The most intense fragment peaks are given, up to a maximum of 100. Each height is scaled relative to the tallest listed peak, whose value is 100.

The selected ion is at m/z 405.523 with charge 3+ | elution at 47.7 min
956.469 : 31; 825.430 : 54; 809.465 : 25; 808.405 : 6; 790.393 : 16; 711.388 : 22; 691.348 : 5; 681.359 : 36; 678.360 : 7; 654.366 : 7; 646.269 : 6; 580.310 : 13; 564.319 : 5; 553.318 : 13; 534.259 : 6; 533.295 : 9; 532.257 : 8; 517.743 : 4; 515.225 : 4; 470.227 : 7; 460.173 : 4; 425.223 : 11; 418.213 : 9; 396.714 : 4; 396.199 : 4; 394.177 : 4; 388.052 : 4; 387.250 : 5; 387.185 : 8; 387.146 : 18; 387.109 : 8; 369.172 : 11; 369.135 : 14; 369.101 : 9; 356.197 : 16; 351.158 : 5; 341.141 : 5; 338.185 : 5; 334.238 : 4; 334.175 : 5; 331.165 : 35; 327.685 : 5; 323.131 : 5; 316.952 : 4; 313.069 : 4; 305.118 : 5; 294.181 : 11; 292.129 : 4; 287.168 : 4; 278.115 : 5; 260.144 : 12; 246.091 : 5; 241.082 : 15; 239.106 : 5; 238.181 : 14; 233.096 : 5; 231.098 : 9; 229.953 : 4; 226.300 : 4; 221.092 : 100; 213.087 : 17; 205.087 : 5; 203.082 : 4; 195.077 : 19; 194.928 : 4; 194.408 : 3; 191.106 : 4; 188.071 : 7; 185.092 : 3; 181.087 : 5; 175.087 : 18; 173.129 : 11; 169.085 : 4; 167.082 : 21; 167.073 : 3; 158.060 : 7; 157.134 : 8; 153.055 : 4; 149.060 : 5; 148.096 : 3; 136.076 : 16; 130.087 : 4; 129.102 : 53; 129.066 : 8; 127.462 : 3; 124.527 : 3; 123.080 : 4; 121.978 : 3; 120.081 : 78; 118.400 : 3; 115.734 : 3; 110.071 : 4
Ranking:
#1 EEMNGTKMKF [almost certain]
Modified residues: none
Bond coverage: 7 of 9
Protein match: Protein TASOR (TASOR, Q9UK61)
Residues: 643-652
Organism: Homo sapiens
Order taken from the database: K9-F10
Peak annotations:
  294.181 y(2)
  425.223 y(3)
  553.318 y(4)
  654.366 y(5)
  327.685 y(5)(2+)
  711.388 y(6)
  356.197 y(6)(2+)
  825.430 y(7)
  956.469 y(8)
  808.405 y(7)-NH3
  470.227 y(8)-NH3(2+)
  534.259 y(9)-H2O(2+)
  241.082 b(2)-H2O
  231.098 a(2)
  418.213 GTKM internal
  120.081 immonium F

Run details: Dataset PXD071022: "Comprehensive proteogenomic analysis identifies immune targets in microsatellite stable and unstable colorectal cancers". Taxon: Homo sapiens. Digestion protocol: none (no protease). The measurements were made on Orbitrap Ascend.